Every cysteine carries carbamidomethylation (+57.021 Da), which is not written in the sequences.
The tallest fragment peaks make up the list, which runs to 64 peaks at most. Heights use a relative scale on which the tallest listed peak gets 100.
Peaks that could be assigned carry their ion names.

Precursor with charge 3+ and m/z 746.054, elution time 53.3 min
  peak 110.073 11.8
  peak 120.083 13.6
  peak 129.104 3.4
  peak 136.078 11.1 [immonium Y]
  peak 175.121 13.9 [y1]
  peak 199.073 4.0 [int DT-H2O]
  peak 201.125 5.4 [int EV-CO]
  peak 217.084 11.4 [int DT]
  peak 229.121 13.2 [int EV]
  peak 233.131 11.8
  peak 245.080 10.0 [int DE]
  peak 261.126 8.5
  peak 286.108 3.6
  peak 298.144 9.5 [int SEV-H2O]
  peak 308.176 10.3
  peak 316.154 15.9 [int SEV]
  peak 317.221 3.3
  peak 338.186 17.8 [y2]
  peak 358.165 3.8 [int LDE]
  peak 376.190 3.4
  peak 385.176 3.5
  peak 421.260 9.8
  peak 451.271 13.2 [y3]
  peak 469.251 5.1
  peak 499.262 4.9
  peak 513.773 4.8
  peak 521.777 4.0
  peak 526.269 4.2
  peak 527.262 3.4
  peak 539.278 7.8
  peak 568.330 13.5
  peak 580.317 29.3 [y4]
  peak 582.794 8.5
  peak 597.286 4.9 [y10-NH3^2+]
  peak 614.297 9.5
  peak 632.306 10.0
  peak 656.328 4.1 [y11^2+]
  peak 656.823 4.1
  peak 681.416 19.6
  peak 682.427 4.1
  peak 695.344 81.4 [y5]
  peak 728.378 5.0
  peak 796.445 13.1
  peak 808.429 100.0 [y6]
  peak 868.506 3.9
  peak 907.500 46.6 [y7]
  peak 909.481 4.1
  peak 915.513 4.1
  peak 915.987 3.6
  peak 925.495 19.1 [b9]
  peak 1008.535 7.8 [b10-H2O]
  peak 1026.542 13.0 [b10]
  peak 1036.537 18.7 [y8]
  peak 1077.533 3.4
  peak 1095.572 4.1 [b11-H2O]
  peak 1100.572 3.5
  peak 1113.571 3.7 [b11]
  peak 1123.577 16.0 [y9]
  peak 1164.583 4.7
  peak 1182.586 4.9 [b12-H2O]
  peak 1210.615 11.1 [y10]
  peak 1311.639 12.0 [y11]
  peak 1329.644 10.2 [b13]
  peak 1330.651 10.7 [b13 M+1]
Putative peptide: (+43.01)-AVVAVLVDDTSSEVLDELYR, 99%
Modified residues: carbamylation on the N-terminus
Molecular formula: C97H158N24O36
Calculated monoisotopic mass: 2235.1271 Da
Share of listed intensity explained: 69%
Bonds covered: 11 of 19
Observed mass: 2235.140 Da

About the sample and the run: Material from Homo sapiens was analysed. Proteolysis: trypsin. Precursor fragmentation: HCD.